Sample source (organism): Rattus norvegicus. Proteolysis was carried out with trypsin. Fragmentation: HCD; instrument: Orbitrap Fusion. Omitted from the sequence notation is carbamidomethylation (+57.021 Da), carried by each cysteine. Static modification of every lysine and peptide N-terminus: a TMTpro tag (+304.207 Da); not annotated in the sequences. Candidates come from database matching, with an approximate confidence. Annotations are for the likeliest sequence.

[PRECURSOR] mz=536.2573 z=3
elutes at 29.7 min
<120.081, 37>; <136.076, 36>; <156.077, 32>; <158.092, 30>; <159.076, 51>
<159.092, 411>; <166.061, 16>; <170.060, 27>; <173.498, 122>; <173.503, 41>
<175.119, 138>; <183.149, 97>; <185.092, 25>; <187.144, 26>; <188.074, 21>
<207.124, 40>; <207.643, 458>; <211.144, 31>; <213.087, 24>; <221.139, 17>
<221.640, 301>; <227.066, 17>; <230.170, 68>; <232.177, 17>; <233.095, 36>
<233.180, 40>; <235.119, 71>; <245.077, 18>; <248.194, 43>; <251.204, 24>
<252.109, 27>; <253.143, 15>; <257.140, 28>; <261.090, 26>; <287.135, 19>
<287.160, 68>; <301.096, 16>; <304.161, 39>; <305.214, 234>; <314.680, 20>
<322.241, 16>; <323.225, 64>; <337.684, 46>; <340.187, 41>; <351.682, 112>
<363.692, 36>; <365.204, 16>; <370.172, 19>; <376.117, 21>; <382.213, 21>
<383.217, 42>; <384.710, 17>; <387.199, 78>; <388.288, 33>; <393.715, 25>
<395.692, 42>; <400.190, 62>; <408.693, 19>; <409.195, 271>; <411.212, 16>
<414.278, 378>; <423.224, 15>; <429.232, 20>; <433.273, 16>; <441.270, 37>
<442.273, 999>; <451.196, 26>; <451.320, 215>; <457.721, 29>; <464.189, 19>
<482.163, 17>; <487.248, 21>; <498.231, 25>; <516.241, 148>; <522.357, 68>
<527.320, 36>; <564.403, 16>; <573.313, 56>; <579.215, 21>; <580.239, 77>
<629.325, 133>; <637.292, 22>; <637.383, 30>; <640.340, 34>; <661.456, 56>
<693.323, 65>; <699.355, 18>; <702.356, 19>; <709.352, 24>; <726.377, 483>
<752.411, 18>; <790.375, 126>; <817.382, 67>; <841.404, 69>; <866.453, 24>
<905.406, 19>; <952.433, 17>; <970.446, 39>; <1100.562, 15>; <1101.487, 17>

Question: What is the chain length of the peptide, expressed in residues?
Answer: 10 residues long.

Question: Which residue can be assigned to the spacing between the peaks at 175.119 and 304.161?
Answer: Here the gap is 129.042, a match for glutamate (E) with its residue mass of 129.043.

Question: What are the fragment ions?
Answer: 442.273 -> b1 | 726.377 -> y6-CH4SO | 414.278 -> a1 | 221.640 -> b1++ | 409.195 -> b4++ | 305.214 -> intact tag | 516.241 -> y4-CH4SO | 175.119 -> y1 | 629.325 -> y5-CH4SO | 790.375 -> y6 | 351.682 -> b3++ | 183.149 -> internal PL-CO | 387.199 -> y3-CH4SO | 580.239 -> y4 | 841.404 -> y7-CH4SO | 287.160 -> b2++ | 817.382 -> b4 | 693.323 -> y5 | 400.190 -> b4-H2O++ | 573.313 -> b2 | 395.692 -> y6++ | 340.187 -> internal PLE | 970.446 -> y8-CH4SO | 304.161 -> y2 | 363.692 -> y6-CH4SO++ | 233.095 -> internal ME-CO | 211.144 -> internal PL | 158.092 -> y1-NH3 | 457.721 -> b5++ | 451.196 -> y3 | 261.090 -> internal ME | 185.092 -> internal DP-CO | 213.087 -> internal DP | 376.117 -> internal MED | 702.356 -> b3 | 905.406 -> y7 | 287.135 -> y2-NH3 | 245.077 -> internal ED | 227.066 -> internal ED-H2O | 1101.487 -> y9-CH4SO

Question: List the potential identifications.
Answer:
* HMEDPLEM(ox)ER [0.99]

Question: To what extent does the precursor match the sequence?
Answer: The m/z should be 536.2557 in theory, so the error is +3.0 ppm.

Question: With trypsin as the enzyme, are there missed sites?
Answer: No, none.